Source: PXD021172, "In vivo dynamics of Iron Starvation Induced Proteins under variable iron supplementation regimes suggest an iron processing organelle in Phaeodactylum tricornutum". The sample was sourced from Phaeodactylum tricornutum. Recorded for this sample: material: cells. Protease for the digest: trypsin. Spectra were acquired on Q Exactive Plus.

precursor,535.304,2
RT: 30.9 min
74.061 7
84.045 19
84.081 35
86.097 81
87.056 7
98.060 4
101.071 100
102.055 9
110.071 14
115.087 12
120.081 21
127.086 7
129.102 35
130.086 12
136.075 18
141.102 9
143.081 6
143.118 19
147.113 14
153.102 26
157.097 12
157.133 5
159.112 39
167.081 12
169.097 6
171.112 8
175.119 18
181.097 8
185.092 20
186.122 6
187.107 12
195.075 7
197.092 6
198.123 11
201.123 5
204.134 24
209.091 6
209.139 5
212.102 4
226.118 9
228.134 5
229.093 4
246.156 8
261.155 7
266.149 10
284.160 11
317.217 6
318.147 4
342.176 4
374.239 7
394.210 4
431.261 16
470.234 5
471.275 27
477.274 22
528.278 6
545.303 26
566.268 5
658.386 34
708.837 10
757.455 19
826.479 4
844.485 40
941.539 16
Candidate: [+57.0215]-APSVLNGGLGK - 80%
Precursor neutral mass: 1068.593 Da
Explained peaks: 147.113 [y1], 204.134 [y2], 317.217 [y3], 374.239 [y4], 431.261 [y5], 545.303 [y6], 658.386 [y7], 757.455 [y8], 844.485 [y9], 941.539 [y10], 471.275 [y10^2], 226.118 [b2], 129.102 [y1-18], 130.086 [y1-17], 186.122 [y2-18], 187.107 [y2-17], 528.278 [y6-17], 826.479 [y9-18], 394.210 [b4-18], 101.071 [a1], 198.123 [a2], 143.118 [internal GL-28], 157.097 [internal PS-28], 167.081 [internal PS-18], 171.112 [internal GL], 185.092 [internal PS], 228.134 [internal LN], 229.093 [internal NGG], 266.149 [internal PSV-18], 284.160 [internal PSV], 342.176 [internal LNGG], 84.081 [imm. K-17], 86.097 [imm. L/I], 87.056 [imm. N]